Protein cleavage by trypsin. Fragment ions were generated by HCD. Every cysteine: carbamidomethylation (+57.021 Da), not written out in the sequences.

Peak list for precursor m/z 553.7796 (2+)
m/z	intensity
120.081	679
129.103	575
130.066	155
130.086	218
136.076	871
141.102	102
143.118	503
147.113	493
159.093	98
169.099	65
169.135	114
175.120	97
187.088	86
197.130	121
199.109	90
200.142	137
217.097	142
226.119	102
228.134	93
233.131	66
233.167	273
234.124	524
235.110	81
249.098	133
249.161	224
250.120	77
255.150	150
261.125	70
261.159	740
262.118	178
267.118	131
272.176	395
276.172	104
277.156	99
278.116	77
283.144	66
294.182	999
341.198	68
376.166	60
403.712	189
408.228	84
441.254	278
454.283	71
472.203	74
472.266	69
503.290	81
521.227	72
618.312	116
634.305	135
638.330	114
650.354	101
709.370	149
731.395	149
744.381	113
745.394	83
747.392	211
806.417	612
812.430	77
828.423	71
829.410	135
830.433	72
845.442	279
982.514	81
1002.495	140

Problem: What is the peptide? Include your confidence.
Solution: NFNLDEINK (0.99)

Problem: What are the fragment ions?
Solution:
| m/z | ion |
|---|---|
| 120.081 | imm(F) |
| 129.103 | y1-H2O |
| 130.086 | y1-NH3 |
| 147.113 | y1 |
| 234.124 | a2 |
| 261.159 | y2 |
| 262.118 | b2 |
| 376.166 | b3 |
| 472.203 | int NLDE |
| 503.290 | y4 |
| 618.312 | y5 |
| 731.395 | y6 |
| 828.423 | y7-NH3 |
| 845.442 | y7 |

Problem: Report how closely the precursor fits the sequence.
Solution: Calc. m/z 553.7775, error +3.8 ppm.

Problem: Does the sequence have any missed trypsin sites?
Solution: The peptide contains none.

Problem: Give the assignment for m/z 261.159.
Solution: You are looking at y2 at m/z 261.159, which corresponds to the last 2 residues (NK), charge 1+.

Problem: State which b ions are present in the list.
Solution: b2 and b3.